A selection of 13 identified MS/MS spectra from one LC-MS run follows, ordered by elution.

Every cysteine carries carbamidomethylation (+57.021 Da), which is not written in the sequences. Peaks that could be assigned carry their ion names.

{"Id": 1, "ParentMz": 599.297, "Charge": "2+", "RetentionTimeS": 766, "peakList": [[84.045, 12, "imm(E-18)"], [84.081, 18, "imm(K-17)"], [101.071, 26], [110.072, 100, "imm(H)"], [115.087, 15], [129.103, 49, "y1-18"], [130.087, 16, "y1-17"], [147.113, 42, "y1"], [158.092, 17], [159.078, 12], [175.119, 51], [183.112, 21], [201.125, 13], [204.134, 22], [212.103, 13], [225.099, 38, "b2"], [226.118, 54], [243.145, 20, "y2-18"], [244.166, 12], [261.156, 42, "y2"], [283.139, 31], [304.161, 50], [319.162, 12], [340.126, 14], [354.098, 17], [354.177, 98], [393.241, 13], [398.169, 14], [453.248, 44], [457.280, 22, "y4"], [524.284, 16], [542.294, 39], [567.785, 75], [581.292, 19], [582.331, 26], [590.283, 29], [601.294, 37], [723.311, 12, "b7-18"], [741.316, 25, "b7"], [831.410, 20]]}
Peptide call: HSTEATNPVNK
Confidence in the match: fairly high
Molecular formula: C49H80N16O19
Protein match: Beta-1,4-N-acetylgalactosaminyltransferase bre-4 (bre-4, Q9GUM2)
Order not fixed by the main ion series: H1-S2, T3-N7, P8-V9

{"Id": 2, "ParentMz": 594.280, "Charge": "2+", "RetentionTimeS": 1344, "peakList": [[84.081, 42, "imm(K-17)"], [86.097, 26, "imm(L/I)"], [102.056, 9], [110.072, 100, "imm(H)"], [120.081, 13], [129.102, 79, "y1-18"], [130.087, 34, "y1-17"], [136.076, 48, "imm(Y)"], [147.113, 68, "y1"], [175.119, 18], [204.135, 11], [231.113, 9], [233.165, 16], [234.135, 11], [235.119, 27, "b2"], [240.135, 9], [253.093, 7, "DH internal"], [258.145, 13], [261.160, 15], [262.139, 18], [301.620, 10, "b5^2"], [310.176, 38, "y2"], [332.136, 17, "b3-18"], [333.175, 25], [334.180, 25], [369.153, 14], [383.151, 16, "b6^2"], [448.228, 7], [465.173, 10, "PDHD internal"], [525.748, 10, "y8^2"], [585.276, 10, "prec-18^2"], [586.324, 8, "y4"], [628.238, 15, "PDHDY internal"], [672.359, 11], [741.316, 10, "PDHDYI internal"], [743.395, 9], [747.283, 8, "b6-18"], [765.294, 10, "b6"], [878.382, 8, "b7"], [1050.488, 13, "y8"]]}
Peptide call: HPDHDYIYK
Confidence in the match: high
Molecular formula: C55H74N14O16
Protein match: NADPH--cytochrome P450 reductase (emb-8, Q09590)
Order not fixed by the main ion series: D3-D5

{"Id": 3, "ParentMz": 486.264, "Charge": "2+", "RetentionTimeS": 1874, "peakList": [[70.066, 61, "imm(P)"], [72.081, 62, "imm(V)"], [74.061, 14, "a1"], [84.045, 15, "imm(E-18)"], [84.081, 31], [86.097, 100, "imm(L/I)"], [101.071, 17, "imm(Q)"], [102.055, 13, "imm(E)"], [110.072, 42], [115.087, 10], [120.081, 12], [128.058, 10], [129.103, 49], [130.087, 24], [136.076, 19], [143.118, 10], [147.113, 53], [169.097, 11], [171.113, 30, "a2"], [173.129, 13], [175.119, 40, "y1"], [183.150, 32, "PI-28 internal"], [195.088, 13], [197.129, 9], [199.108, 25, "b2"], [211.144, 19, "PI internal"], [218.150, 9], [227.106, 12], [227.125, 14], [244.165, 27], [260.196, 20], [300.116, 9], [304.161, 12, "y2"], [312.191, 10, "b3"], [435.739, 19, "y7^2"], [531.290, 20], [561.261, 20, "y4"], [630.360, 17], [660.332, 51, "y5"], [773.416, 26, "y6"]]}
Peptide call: TPIVQEER
Confidence in the match: high
Molecular formula: C41H70N12O15
Protein match: Phosphatidic acid phosphatase type 2/haloperoxidase domain-containing protein (plpr-1, Q22250)
Order not fixed by the main ion series: Q5-E6

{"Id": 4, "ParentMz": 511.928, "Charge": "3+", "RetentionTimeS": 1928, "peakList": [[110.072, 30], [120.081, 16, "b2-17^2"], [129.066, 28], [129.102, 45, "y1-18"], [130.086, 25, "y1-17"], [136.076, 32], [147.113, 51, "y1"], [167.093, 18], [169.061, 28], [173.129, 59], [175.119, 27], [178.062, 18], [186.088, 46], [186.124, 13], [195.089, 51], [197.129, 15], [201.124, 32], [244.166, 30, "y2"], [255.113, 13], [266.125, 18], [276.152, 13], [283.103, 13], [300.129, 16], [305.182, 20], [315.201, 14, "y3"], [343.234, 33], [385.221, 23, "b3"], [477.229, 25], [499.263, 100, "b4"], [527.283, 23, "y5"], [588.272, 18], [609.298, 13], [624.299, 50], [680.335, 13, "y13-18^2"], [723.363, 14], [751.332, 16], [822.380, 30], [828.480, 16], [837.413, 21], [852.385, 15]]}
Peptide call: RVENPPENAPDAPK
Confidence in the match: fairly high
Molecular formula: C65H104N20O23
Protein match: peptidylprolyl isomerase (cyn-15, Q9U1Q3)
Order not fixed by the main ion series: R1-E3, P5-A9, P10-D11
Likely interfering peptide: GQNVFGDGTK, charge 2, m/z 511.75; its peaks: b2 186.088, b3 300.129, y3 305.182, y5 477.229, y6 624.299, y7 723.363, y8 837.413

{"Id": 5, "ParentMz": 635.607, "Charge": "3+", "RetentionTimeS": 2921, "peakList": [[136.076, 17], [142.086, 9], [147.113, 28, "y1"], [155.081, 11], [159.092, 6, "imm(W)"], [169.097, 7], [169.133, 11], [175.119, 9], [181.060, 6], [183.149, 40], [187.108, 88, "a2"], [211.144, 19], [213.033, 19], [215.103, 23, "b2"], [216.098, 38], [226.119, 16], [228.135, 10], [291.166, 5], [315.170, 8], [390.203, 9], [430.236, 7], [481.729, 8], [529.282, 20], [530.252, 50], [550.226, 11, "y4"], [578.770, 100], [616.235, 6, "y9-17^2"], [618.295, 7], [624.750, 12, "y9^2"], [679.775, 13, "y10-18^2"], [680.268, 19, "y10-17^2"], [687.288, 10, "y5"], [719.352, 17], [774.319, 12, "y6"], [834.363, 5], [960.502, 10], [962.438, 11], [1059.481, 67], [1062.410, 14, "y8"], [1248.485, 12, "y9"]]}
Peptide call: DVSQVQWCQSHCQDK
Confidence in the match: high
Molecular formula: C77H117N25O28S2
Protein match: ZP domain-containing protein (CELE_F52E1.14, Q2PJ97)
Order not fixed by the main ion series: D1-V2, S3-Q6, C8-Q9, C12-D14

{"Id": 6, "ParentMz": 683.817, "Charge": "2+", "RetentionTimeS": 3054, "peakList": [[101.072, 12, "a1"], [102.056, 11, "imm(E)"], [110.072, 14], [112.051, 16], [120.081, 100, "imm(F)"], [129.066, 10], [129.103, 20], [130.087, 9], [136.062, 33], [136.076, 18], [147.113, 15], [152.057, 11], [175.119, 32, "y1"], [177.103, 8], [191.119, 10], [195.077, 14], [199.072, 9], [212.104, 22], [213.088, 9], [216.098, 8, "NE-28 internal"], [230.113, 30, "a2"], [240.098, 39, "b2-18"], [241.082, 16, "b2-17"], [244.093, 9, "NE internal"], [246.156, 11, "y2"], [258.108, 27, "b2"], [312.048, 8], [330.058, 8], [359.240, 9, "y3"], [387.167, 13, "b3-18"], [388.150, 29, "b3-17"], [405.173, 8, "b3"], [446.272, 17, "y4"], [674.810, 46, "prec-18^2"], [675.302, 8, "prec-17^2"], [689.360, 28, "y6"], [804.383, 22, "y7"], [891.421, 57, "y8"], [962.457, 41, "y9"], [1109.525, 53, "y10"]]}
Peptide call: QEFASDNESLAR
Confidence in the match: high
Molecular formula: C56H87N17O23
Protein match: BRICHOS domain-containing protein C09F5.1 (C09F5.1, Q09231)
Order not fixed by the main ion series: Q1-E2, N7-E8

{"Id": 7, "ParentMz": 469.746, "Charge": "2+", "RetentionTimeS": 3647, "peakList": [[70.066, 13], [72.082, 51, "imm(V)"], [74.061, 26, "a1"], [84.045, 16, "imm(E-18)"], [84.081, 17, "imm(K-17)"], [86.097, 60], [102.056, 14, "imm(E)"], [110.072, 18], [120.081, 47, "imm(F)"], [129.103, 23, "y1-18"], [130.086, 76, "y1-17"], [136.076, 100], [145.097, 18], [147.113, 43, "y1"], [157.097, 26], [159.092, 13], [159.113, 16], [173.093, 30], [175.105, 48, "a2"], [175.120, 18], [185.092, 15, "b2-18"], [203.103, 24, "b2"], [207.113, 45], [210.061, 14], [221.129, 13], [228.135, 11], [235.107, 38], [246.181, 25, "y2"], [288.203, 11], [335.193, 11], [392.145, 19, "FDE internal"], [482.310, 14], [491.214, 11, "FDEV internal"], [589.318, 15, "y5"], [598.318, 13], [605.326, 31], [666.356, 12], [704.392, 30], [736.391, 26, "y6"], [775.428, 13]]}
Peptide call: TTFDEVVK
Confidence in the match: high
Molecular formula: C42H67N9O15
Protein match: Neprilysin-2 (nep-2, O44857)
Order not fixed by the main ion series: D4-V6

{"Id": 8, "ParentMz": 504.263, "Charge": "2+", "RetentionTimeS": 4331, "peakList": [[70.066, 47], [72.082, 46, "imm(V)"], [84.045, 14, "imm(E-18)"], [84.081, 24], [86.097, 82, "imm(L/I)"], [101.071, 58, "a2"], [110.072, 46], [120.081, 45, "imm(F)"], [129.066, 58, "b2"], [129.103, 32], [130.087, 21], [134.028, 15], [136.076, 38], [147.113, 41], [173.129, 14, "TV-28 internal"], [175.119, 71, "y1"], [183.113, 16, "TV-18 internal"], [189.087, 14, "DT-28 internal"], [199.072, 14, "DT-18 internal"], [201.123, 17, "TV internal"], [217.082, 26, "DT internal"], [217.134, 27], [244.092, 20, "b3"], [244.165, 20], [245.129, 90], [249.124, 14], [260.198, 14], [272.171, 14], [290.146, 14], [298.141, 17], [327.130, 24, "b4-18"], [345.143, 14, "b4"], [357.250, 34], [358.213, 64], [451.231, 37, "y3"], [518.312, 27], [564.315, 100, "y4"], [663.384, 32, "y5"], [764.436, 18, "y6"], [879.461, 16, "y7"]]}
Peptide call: GADTVIFER
Confidence in the match: high
Molecular formula: C44H70N12O15
Order not fixed by the main ion series: G1-A2, F7-E8

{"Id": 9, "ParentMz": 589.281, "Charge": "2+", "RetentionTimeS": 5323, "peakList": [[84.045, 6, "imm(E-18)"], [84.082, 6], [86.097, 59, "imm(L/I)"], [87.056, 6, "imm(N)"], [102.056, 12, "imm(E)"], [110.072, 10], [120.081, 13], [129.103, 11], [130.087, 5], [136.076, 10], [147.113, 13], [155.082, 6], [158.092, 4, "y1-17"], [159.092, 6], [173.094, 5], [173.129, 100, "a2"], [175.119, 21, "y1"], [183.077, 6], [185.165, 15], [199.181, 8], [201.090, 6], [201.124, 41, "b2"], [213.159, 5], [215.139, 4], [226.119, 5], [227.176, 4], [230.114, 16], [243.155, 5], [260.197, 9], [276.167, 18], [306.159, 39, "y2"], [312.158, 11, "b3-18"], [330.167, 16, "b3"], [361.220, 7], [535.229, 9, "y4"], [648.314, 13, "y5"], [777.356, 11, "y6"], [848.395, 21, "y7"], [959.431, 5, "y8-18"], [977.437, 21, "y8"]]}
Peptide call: SLEAELNDMR
Confidence in the match: high
Molecular formula: C47H80N14O19S
Protein match: Myosin-11 (nmy-1, Q20641)
Order not fixed by the main ion series: S1-L2, N7-D8

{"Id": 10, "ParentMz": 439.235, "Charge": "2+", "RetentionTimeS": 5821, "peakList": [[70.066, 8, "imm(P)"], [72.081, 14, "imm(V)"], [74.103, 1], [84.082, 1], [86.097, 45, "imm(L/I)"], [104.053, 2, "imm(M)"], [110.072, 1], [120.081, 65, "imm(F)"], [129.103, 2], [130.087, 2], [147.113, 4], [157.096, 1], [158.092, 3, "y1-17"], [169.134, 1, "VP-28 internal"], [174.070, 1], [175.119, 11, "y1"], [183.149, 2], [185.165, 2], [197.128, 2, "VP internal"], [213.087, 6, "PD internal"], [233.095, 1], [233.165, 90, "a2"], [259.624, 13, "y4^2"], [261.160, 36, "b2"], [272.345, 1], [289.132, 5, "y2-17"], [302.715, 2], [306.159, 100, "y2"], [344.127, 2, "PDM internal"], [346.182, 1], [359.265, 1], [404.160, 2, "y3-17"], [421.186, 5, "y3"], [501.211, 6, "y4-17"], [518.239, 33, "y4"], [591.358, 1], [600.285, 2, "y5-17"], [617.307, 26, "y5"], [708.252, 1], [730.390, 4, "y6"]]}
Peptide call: FIVPDMR
Confidence in the match: high
Molecular formula: C40H64N10O10S
Protein match: Myosin-11 (nmy-1, Q20641)
Order not fixed by the main ion series: none

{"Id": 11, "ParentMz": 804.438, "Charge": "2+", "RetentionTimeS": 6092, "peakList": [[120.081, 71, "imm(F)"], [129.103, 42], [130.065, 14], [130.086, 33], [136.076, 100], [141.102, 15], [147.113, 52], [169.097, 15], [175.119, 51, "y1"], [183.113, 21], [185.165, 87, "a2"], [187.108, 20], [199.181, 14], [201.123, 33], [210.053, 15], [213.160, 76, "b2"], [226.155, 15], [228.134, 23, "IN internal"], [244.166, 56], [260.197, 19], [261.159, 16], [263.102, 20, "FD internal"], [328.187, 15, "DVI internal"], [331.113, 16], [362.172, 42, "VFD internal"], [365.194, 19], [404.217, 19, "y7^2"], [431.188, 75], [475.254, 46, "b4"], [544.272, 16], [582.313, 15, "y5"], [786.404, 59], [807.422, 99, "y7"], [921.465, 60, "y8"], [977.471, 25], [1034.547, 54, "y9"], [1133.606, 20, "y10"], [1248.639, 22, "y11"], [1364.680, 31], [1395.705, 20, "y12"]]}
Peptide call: LVFDVINPQHQAAR
Confidence in the match: high
Molecular formula: C72H114N22O20
Protein match: Structural maintenance of chromosomes protein 1 (him-1, O01789)
Order not fixed by the main ion series: L1-V2, P8-Q9, H10-A13

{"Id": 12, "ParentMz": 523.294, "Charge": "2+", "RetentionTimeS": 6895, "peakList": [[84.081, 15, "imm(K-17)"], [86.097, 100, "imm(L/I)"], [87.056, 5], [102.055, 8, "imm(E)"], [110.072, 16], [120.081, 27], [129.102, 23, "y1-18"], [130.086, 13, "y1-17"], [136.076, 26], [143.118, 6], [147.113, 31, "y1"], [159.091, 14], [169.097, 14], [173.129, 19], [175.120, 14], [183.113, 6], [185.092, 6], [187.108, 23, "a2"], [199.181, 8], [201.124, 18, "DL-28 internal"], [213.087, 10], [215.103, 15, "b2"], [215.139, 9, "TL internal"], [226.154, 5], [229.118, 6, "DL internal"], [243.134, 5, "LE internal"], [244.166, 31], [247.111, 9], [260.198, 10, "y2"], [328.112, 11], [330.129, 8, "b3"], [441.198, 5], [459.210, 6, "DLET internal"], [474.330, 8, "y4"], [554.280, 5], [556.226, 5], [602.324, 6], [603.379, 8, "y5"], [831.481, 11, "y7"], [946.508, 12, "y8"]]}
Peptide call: VDDLETLLK
Confidence in the match: high
Molecular formula: C46H80N10O17
Protein match: TPR_REGION domain-containing protein (rmd-2, Q8MQB5)
Order not fixed by the main ion series: T6-L7

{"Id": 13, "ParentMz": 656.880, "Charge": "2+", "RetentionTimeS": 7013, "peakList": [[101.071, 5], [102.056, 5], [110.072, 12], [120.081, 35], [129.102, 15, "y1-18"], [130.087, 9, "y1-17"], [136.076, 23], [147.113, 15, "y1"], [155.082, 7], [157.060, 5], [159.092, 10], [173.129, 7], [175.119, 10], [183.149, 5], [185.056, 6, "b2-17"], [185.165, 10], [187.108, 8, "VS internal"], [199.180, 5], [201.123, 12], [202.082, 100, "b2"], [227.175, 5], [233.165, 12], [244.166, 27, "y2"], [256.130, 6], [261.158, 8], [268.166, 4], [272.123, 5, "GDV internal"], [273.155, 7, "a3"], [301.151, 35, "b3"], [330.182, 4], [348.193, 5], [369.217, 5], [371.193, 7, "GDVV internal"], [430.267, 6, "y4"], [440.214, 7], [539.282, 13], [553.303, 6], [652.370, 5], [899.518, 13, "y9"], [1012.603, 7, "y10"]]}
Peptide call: SNVIGDVVVSVPK
Confidence in the match: high
Molecular formula: C58H101N15O19
Protein match: Major facilitator superfamily (MFS) profile domain-containing protein (CELE_F11A5.9, O17785)
Order not fixed by the main ion series: S1-N2, G5-V9, S10-V11

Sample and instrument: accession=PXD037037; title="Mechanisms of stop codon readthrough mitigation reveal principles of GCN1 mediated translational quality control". The study covers Caenorhabditis elegans and Homo sapiens. Protease used: trypsin. These are HCD spectra acquired on Q Exactive HF.